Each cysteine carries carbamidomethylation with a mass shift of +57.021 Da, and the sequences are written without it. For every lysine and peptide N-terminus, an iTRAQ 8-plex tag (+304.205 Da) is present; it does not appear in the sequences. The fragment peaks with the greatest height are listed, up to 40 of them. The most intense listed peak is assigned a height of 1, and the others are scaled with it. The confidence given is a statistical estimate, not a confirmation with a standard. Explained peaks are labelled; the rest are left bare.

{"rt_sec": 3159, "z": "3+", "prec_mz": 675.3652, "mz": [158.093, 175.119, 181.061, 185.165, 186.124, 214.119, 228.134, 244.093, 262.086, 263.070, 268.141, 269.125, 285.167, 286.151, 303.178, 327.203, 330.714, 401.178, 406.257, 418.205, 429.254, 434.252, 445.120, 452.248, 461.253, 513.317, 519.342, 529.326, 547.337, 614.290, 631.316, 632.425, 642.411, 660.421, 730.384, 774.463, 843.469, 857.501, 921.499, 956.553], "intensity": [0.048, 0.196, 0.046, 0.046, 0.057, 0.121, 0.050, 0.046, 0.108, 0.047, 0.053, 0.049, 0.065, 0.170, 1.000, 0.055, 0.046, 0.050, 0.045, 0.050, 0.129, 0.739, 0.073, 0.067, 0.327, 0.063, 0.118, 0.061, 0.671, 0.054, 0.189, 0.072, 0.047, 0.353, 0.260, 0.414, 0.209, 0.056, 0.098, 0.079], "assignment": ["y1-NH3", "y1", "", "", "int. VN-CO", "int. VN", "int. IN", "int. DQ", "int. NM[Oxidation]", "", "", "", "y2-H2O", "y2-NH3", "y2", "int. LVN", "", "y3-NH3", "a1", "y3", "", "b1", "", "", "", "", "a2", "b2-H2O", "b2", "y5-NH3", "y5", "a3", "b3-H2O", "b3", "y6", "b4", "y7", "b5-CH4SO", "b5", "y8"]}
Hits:
  ELINM[Oxidation]M[Oxidation]LLVNVDQR | very strong, 99%
Formula: C79[13C]7H150N23[15N]O27S2; Mass error: -0.6 ppm; Matched intensity: 85%; Bond coverage: 12 of 13; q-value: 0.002; Measured neutral mass: 2023.074 Da; Order taken from the database: N10-V11

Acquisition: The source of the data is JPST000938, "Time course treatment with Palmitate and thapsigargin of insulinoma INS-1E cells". The sample analysed here came from Rattus rattus. Experimental condition: material: INS-1E insulinoma cells; strain: INS-1E. Enzyme used for proteolysis: trypsin. The instrument was LTQ Orbitrap Velos, and the fragmentation method was HCD.